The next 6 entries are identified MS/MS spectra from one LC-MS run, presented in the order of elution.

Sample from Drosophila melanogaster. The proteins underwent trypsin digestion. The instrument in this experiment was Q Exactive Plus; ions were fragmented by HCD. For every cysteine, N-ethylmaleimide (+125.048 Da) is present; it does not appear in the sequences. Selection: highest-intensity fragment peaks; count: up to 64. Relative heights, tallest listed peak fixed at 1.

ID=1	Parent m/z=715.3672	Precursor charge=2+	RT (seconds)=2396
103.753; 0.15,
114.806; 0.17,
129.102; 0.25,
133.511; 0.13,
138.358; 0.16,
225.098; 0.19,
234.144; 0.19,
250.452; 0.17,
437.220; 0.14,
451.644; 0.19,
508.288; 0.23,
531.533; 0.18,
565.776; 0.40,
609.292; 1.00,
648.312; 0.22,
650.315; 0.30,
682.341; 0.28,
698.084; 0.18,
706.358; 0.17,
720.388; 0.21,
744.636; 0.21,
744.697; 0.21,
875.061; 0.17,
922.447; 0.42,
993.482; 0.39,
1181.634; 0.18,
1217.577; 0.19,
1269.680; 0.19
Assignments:
- y12^2+, 609.292
- y9, 922.447
- y11^2+, 565.776
- y10, 993.482
- y1-H2O, 129.102
- b5, 508.288
- y7, 720.388
- int SH, 225.098
- y12, 1217.577
- y2, 234.144
- parent-H2O^2+, 706.358
Possible sequences:
- VISHASDLQSSASK (confidence 0.90)
Mods: none; Error: -0.7 ppm; Intensity explained: 53%; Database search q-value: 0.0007; Taxon: Drosophila melanogaster; Stretches of unproven order: V1-I2, S6-D7, L8-A12, S13-K14

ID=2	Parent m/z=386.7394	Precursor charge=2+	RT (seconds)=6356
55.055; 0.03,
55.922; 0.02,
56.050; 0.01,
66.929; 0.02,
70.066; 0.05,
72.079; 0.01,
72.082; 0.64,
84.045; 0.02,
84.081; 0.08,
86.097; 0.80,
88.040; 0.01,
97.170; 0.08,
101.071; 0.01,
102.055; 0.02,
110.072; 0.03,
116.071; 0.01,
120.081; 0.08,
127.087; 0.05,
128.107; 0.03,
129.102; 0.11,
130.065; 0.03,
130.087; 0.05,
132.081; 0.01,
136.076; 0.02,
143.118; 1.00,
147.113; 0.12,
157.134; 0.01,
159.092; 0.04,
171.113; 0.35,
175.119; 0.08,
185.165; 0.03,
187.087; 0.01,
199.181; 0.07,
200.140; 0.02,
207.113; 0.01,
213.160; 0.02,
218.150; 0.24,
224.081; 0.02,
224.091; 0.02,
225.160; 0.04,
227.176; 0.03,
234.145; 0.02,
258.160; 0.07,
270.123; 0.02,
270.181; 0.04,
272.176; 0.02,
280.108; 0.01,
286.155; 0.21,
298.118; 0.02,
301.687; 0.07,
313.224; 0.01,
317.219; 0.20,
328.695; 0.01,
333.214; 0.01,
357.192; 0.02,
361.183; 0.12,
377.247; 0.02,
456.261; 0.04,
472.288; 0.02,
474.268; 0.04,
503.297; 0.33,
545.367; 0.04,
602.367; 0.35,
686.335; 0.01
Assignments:
- a2, 143.118
- imm L/I, 86.097
- imm V, 72.082
- b2, 171.113
- y5, 602.367
- y4, 503.297
- y2, 218.150
- int VW, 286.155
- y3, 317.219
- y1, 147.113
- y1-H2O, 129.102
- imm K-NH3, 84.081
- y5^2+, 301.687
- int VW-CO, 258.160
- y1-NH3, 130.087
- b3, 270.181
- b4, 456.261
- imm W, 159.092
- int LV-CO, 185.165
- y2-H2O, 200.140
- int LV, 213.160
- int WVA, 357.192
Possible sequences:
- GLVWVAK (confidence 0.95)
Mods: none; Error: -0.1 ppm; Intensity explained: 80%; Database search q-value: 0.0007; Stretches of unproven order: G1-L2

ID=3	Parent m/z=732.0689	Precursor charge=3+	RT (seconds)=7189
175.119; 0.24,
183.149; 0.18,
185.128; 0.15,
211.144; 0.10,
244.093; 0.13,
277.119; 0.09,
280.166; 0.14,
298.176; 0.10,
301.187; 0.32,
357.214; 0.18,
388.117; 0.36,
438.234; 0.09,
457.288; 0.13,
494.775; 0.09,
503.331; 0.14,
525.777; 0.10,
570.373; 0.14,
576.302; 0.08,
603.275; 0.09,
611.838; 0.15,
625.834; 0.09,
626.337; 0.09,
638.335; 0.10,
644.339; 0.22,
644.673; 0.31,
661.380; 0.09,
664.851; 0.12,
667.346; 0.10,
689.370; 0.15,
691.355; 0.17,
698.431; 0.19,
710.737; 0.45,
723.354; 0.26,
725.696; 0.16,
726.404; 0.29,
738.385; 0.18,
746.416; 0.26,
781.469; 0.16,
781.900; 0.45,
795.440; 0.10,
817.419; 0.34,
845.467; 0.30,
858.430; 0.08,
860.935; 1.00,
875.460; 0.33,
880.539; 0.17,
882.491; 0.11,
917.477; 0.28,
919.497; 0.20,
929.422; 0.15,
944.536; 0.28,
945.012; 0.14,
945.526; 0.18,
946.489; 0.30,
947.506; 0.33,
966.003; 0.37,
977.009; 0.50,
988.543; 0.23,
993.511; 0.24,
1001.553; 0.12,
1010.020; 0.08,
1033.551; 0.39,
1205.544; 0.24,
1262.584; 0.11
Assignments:
- y17^2+, 977.009
- parent-CH4SO^3+, 710.737
- y18^2+, 1033.551
- b16^2+, 947.506
- y3, 301.187
- y7, 845.467
- y8, 944.536
- y16^2+, 919.497
- y6, 698.431
- b3, 357.214
- y8-CH4SO, 880.539
- y7-CH4SO, 781.469
- y18^3+, 689.370
- y17-CH4SO^2+, 945.012
- y5, 570.373
- y4, 457.288
- y18-CH4SO^2+, 1001.553
- y14^2+, 795.440
- b9^2+, 525.777
- b11^2+ isotope, 626.337
- b11^2+, 625.834
- b10^2+, 576.302
Possible sequences:
- KLDFTTTKDTVVM(+15.99)QLRPGK (confidence 0.99)
Mods: oxidation on M13; Error: +1.0 ppm; Intensity explained: 34%; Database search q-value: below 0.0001; Taxon: Drosophila melanogaster; Stretches of unproven order: F4-T5, T6-D9, P17-K19

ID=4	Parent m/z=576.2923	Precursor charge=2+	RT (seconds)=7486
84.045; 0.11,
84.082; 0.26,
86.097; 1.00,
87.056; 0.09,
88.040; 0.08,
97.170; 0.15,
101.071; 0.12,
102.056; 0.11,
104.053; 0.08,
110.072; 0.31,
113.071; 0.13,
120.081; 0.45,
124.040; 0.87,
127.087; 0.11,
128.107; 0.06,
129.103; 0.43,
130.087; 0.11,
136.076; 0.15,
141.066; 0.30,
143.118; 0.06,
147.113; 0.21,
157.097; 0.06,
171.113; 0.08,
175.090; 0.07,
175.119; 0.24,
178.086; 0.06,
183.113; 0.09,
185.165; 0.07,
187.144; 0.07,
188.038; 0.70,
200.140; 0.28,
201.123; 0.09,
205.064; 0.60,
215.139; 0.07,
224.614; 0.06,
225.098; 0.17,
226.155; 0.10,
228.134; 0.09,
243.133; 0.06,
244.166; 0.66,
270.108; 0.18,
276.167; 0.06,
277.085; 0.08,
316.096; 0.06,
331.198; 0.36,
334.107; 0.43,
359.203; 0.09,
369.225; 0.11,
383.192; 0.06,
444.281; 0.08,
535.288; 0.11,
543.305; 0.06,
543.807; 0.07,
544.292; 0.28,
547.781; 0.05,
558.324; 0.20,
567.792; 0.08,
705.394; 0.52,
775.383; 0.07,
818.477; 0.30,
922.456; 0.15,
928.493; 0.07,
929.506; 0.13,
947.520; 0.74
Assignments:
- imm L/I, 86.097
- y8, 947.520
- y2, 244.166
- b2, 205.064
- y6, 705.394
- imm F, 120.081
- y1-H2O, 129.103
- b3, 334.107
- y3, 331.198
- b2-CH4SO, 141.066
- y7, 818.477
- parent-CH4SO^2+, 544.292
- int NL-CO, 200.140
- imm K-NH3, 84.082
- y1, 147.113
- y5, 558.324
- b3-CH4SO, 270.108
- y8-H2O, 929.506
- imm E-H2O, 84.045
- y1-NH3, 130.087
- imm E, 102.056
- y2-H2O, 226.155
- int NL, 228.134
- int LS, 201.123
- int LS-H2O, 183.113
- imm N, 87.056
- y4, 444.281
- int M(+15.99)E, 277.085
- imm M, 104.053
- int EL-CO, 215.139
- b4-CH4SO, 383.192
- b3-H2O, 316.096
- int EL, 243.133
- y9^2+, 547.781
Possible sequences:
- GM(+15.99)ELFNLSPK (confidence 0.99)
Mods: oxidation on M2; Error: +0.7 ppm; Intensity explained: 66%; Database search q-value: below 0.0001; Stretches of unproven order: none

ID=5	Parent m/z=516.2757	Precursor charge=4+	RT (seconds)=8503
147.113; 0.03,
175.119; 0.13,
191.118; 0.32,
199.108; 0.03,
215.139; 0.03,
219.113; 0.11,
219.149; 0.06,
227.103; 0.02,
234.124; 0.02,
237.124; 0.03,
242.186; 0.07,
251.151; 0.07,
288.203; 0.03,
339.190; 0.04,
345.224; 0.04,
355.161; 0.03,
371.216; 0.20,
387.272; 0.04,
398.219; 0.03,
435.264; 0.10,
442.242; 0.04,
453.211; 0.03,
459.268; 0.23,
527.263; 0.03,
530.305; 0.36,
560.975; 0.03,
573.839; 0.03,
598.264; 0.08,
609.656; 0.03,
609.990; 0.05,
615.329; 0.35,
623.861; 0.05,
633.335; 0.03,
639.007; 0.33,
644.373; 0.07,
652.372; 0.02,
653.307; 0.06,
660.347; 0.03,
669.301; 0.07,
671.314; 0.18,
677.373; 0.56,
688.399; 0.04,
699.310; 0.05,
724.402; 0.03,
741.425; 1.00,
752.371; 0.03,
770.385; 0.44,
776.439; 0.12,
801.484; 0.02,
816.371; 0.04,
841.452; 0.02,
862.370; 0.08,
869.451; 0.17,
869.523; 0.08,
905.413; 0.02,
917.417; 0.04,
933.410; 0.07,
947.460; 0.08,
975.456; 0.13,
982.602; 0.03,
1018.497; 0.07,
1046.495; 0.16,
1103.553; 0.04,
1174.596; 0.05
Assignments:
- y6, 741.425
- y14^3+, 615.329
- y15^3+, 639.007
- a2, 191.118
- y6^2+, 371.216
- y1, 175.119
- b2, 219.113
- y7^2+, 435.264
- y7, 869.523
- int YRYD, 598.264
- y5, 644.373
- int LK, 242.186
- y10^2+, 623.861
- y3, 387.272
- b7, 917.417
- b6, 816.371
- y13^3+, 560.975
- y8, 982.602
- y2, 288.203
- int PE-CO, 199.108
- int PEQ, 355.161
- y6-NH3, 724.402
- int PE, 227.103
Possible sequences:
- FAYRYDTYLKPEQVLR (confidence 0.99)
Mods: none; Error: +2.6 ppm; Intensity explained: 47%; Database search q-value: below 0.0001; Stretches of unproven order: R4-D6, E12-Q13

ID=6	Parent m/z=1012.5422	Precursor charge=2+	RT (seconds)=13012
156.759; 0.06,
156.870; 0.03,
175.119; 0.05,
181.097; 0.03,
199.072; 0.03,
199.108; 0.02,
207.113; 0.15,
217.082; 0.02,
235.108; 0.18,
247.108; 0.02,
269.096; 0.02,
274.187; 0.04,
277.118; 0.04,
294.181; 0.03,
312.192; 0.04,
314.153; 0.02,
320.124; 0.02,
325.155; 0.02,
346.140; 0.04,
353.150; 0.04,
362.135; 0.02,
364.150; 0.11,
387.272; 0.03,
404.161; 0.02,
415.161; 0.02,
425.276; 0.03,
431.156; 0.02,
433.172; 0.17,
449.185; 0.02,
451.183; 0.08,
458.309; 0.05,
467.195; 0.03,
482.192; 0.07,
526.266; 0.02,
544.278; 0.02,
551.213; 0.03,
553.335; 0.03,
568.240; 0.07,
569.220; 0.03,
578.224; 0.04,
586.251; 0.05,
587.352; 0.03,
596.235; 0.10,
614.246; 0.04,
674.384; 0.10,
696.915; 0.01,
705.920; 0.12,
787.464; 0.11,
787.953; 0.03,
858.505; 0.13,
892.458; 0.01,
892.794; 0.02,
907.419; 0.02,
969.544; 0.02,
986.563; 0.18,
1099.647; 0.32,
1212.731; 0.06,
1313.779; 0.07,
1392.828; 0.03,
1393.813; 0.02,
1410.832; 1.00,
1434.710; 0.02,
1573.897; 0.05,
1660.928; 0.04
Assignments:
- y13, 1410.832
- y10, 1099.647
- b2, 235.108
- y9, 986.563
- b4-H2O, 433.172
- a2, 207.113
- y8, 858.505
- y13^2+, 705.920
- y7, 787.464
- b3, 364.150
- y6, 674.384
- b5-H2O, 596.235
- b4, 451.183
- y12, 1313.779
- y11, 1212.731
- y1, 175.119
- y14, 1573.897
- a5, 586.251
- y4, 458.309
- y15, 1660.928
- y2, 274.187
- b5, 614.246
- int PTI, 312.192
- b3-H2O, 346.140
- int FE, 277.118
- int PTI-H2O, 294.181
- y5, 587.352
- y13-H2O, 1392.828
- int PTIL, 425.276
- int PT-H2O, 181.097
- y3, 387.272
- int ES-H2O, 199.072
- int PTILQ, 553.335
- y13-NH3, 1393.813
- int PT, 199.108
- int ES, 217.082
- b8-H2O, 907.419
- y9-NH3, 969.544
- y13-H2O^2+, 696.915
Possible sequences:
- SFESYPTILQALSEAIVR (confidence 0.99)
Mods: none; Error: +3.6 ppm; Intensity explained: 84%; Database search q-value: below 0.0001; Stretches of unproven order: S1-F2